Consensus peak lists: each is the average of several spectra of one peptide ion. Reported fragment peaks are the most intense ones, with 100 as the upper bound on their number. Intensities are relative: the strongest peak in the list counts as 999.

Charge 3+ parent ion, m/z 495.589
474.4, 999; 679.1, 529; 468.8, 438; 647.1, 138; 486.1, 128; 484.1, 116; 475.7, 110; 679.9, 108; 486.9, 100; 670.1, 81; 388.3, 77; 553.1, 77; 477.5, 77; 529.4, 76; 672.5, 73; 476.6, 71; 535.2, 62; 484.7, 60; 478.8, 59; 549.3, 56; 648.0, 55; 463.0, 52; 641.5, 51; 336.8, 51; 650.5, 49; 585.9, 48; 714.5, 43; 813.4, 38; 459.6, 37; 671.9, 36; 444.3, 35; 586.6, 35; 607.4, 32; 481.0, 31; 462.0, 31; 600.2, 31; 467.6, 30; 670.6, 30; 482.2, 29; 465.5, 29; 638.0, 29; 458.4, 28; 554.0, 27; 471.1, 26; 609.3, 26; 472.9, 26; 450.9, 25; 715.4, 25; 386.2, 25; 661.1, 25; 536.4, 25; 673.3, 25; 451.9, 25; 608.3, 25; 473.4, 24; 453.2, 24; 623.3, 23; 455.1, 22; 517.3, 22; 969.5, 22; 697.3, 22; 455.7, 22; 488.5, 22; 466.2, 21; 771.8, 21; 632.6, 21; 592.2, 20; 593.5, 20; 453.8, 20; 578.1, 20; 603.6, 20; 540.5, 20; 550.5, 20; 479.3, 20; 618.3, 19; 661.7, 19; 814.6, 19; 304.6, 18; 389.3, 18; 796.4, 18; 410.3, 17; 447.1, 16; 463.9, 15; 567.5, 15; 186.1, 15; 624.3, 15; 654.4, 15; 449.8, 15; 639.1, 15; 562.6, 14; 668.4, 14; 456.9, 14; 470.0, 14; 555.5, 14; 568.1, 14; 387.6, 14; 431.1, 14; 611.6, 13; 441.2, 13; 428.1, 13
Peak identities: {"y4": 388.3, "y4 isotope": 389.3, "b9 2+": 475.7, "b13 2+ or y13-H2O 2+": 670.1, "y6": 672.5, "y13 2+": 679.1, "b7": 714.5, "b7 isotope": 715.4, "b8": 813.4, "b8 isotope": 814.6}
Proposed peptide: KGEITGQVHM(ox)PSGK, 99%
Theoretical neutral mass: 1483.7453 Da | Share of listed intensity explained: 19%

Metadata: The material is from Rattus norvegicus. The method of fragmentation was CID. Fragment masses are of low resolution, good to about 0.5 m/z.